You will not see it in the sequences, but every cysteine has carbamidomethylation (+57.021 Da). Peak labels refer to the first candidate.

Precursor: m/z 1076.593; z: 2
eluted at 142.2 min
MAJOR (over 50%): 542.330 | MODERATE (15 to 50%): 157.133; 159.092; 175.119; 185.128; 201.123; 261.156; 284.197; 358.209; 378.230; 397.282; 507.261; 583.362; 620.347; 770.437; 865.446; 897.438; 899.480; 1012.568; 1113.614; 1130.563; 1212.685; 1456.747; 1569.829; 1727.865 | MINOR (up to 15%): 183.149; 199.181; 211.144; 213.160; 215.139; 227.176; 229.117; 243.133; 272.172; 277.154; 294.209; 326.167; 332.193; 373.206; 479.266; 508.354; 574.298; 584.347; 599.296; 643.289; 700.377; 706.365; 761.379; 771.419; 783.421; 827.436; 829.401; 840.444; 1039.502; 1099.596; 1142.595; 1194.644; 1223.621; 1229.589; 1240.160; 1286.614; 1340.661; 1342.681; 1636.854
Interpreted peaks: y3 at 261.156, y4 at 332.193, y6 at 542.330, y8 at 770.437, y9 at 899.480, y10 at 1012.568, y11 at 1113.614, y12 at 1212.685, y14 at 1456.747, y15 at 1569.829, b2 at 185.128, b3 at 284.197, b4 at 397.282, b5 at 583.362, a2 at 157.133, int(IP-28) at 183.149, int(VT) at 201.123, int(IP) at 211.144, int(LV) at 213.160, int(TI) at 215.139, int(LD) at 229.117, int(IE) at 243.133, immonium W at 159.092
Best match: ALVLWLDEVTIEDIPIAGGK (strong, 90%)
Calculated monoisotopic mass: 2151.1827 Da | Backbone bonds with an ion: 13 of 19 | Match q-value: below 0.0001 | Taxon: Aquifex aeolicus | Observed mass: 2151.171 Da | Order taken from the database: A1-L2, D7-E8, D13-I14, P15-I16, G18-K20

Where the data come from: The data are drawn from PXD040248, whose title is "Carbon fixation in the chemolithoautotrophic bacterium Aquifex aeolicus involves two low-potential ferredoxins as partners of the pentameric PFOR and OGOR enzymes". The specimen is from Aquifex aeolicus. Sample conditions: strain: VF5; material: cells; medium: SME mineral medium with thiosulfate under H2/CO2; time: late exponential phase; extract: total protein extract (5% SDS), S-Trap digestion. The protease here was trypsin. Instrument used: Q Exactive. Fragmentation used: HCD.